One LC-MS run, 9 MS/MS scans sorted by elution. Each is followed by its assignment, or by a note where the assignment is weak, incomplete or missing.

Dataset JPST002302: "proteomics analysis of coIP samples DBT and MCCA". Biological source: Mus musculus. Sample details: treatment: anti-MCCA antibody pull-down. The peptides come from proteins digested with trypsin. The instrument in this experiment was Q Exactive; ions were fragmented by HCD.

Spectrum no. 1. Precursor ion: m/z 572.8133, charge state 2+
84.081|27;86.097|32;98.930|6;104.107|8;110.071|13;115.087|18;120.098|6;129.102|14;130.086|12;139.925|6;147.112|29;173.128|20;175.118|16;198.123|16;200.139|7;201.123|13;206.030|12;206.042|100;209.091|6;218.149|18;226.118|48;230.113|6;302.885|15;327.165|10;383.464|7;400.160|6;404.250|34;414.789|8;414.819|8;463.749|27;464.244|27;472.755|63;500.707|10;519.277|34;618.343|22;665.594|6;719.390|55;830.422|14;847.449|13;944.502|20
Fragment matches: 147.112 y(1) +K, 218.149 y(2) +A, 404.250 y(4) +SV, 519.277 y(5) +N(+0.98), 618.343 y(6) +V, 719.390 y(7) +T, 847.449 y(8) +Q, 944.502 y(9) +P, 472.755 y(9)²⁺, 201.123 b(2) +LS, 129.102 y(1)-H2O, 130.086 y(1)-NH3, 200.139 y(2)-H2O, 830.422 y(8)-NH3, 463.749 y(9)-H2O²⁺, 464.244 y(9)-NH3²⁺, 173.128 a(2), 198.123 int. PQ-CO, 226.118 int. PQ, 230.113 int. QT, 327.165 int. PQT, 84.081 Imm-K-NH3, 86.097 Imm-L/I
Top hit: LSPQTVN(+0.98)SVAK
Conf.: very strong, 99%
Not ruled out: nothing close
Monoisotopic mass: 1143.6136 Da
Order not fixed by the main ion series: L1-S2, S8-V9

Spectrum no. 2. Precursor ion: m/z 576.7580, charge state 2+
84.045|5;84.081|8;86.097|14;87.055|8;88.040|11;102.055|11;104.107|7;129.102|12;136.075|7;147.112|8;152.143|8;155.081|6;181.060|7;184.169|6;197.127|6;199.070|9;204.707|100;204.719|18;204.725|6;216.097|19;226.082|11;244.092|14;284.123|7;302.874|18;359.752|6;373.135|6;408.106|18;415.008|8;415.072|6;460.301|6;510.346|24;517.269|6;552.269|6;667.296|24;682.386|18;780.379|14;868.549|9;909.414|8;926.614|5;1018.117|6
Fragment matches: 147.112 y(1) +K, 552.269 y(4) +EM(+31.99)I, 667.296 y(5) +D, 780.379 y(6) +I, 909.414 y(7) +E, 244.092 b(2) +NE, 373.135 b(3) +E, 129.102 y(1)-H2O, 226.082 b(2)-H2O, 87.055 a(1), 216.097 a(2), 408.106 int. DEM(+31.99), 84.045 Imm-E-H2O, 84.081 Imm-K-NH3, 86.097 Imm-L/I, 88.040 Imm-D, 102.055 Imm-E
Top hit: NEEIDEM(+31.99)IK
Conf.: strong, 90%
Not ruled out: nothing close
Monoisotopic mass: 1151.5016 Da
Order not fixed by the main ion series: N1-E2, E6-I8

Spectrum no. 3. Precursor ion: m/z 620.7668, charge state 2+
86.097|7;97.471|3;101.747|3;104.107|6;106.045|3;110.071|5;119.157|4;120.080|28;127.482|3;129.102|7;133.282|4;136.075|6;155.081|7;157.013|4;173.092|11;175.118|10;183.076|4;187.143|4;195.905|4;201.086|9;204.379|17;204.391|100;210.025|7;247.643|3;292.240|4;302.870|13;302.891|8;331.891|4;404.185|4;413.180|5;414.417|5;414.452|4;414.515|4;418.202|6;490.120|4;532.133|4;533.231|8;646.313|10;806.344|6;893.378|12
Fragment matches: 175.118 y(1) +R, 418.202 y(3) +QN(+0.98), 533.231 y(4) +D, 646.313 y(5) +I, 806.344 y(6) +C(+57.02), 893.378 y(7) +S, 201.086 b(2) +EA, 183.076 b(2)-H2O, 173.092 a(2), 86.097 Imm-L/I, 120.080 Imm-F
Top hit: EAFSC(+57.02)IDQN(+0.98)R
Conf.: weak, 55%
Not ruled out: EAFSC(+57.02)IDQ(+0.98)NR, weak, 45%
The peaks do not settle the modification site.

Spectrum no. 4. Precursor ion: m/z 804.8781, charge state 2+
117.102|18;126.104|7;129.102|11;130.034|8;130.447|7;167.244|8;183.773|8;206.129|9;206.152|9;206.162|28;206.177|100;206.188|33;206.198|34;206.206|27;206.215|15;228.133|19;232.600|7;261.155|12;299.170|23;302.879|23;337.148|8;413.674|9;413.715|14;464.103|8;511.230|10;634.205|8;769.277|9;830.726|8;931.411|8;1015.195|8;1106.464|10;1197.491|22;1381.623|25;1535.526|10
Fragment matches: 261.155 y(2) +NK, 1197.491 y(10), 1381.623 y(12) +AL, 228.133 b(2) +VQ, 299.170 b(3) +A, 1106.464 b(10), 129.102 y(1)-H2O
Top hit: VQALEEANNDLENK with a sodium ion in place of a proton (+21.982 Da); the site is not settled
Conf.: weak, 40%
Not ruled out: anything else, weak, 60%

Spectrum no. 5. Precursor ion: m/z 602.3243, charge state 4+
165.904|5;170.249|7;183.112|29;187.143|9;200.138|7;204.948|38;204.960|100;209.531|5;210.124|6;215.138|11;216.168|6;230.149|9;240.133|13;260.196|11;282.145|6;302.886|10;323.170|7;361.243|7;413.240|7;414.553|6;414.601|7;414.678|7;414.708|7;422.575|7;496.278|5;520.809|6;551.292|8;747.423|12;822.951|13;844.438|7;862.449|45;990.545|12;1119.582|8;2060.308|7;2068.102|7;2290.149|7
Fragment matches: 260.196 y(2) +IK, 361.243 y(3) +T, 747.423 y(7), 862.449 y(8) +N(+0.98), 990.545 y(9) +K, 1119.582 y(10) +E, 822.951 y(15)²⁺, 844.438 y(8)-H2O, 551.292 y(10)-H2O²⁺, 210.124 b(2)-H2O, 282.145 b(3)-NH3, 200.138 a(2), 413.240 int. PTTI
Top hit: QVASM(+15.99)TKPTTIIEKN(+0.98)GDTITIK
Conf.: strong, 90%
Not ruled out: nothing close
Monoisotopic mass: 2405.2723 Da
Order not fixed by the main ion series: Q1-K7, P8-I12, G16-I19, I21-K22

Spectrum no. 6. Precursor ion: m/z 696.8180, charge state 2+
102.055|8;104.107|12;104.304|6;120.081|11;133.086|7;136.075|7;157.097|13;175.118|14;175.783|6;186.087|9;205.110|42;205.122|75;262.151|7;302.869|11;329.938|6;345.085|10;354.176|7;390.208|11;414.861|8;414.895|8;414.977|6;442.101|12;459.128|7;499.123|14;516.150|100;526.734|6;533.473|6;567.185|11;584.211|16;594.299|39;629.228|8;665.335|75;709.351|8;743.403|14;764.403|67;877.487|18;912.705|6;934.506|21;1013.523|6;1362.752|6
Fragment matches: 175.118 y(1) +R, 262.151 y(2) +S, 390.208 y(3) +Q, 594.299 y(5) +GF, 665.335 y(6) +A, 764.403 y(7) +V, 877.487 y(8) +L, 934.506 y(9) +G, 345.085 b(3) +C(+57.02)SN(-17.03), 459.128 b(4) +N, 516.150 b(5) +G, 629.228 b(6) +L, 442.101 b(4)-NH3, 499.123 b(5)-NH3, 120.081 Imm-F
Top hit: C(+57.02)SN(-17.03)NGLVAGFQSR
Conf.: weak, 40%
Not ruled out: C(+57.02)SNN(-17.03)GLVAGFQSR, very weak, 30%; anything else, very weak, 30%
The peaks do not settle the modification site.

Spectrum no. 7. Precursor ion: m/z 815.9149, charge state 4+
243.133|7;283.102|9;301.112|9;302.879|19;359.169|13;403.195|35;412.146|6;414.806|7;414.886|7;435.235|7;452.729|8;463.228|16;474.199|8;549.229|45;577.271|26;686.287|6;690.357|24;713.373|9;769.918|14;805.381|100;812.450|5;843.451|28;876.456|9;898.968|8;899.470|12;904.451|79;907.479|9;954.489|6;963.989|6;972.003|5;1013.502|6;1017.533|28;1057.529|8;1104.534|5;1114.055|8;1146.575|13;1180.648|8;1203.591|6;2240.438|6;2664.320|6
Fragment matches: nothing assigned
Top hit: no peptide assigned

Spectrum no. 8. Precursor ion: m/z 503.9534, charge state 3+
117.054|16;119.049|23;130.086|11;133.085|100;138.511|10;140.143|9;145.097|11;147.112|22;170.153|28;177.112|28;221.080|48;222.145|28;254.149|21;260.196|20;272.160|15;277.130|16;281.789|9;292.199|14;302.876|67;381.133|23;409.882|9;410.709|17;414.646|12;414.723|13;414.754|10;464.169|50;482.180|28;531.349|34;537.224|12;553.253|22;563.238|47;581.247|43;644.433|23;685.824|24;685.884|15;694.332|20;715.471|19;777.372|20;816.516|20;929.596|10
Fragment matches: 147.112 y(1) +K, 260.196 y(2) +L, 531.349 y(5) +GTI, 644.433 y(6) +L, 715.471 y(7) +A, 816.516 y(8) +T, 929.596 y(9) +L, 381.133 b(3) +(+26.02)-HGC(+57.02), 482.180 b(4) +T, 581.247 b(5) +V, 694.332 b(6) +L, 130.086 y(1)-NH3, 464.169 b(4)-H2O, 563.238 b(5)-H2O, 777.372 b(7)-H2O, 553.253 a(5), 254.149 int. LGT-H2O, 272.160 int. LGT
Top hit: (+26.02)-HGC(+57.02)TVLTALGTILK
Conf.: strong, 90%
Not ruled out: nothing close
Monoisotopic mass: 1508.8385 Da
Order not fixed by the main ion series: H1-C3, G10-I12

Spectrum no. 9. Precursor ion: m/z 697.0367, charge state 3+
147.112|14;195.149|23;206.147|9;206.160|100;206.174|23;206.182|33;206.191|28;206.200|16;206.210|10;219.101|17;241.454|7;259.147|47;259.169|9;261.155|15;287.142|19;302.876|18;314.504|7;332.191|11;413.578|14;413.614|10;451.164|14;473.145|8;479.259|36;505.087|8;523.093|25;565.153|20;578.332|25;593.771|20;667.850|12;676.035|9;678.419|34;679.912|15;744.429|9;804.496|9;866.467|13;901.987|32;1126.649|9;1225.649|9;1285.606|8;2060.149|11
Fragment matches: 147.112 y(1) +K, 261.155 y(2) +N, 332.191 y(3) +A, 479.259 y(4) +F, 578.332 y(5) +V, 804.496 y(7) +LL, 679.912 y(12)²⁺, 744.429 y(13)²⁺ +E, 866.467 y(15)²⁺ +ED, 901.987 y(16)²⁺ +A, 287.142 b(2) +(+42.01)-ML, 593.771 b(10)²⁺, 1285.606 b(11) +V, 259.147 a(2)
Top hit: (+42.01)-MLAEDELRDAVLLVFANK
Conf.: moderate, 80%
Not ruled out: anything else, very weak, 20%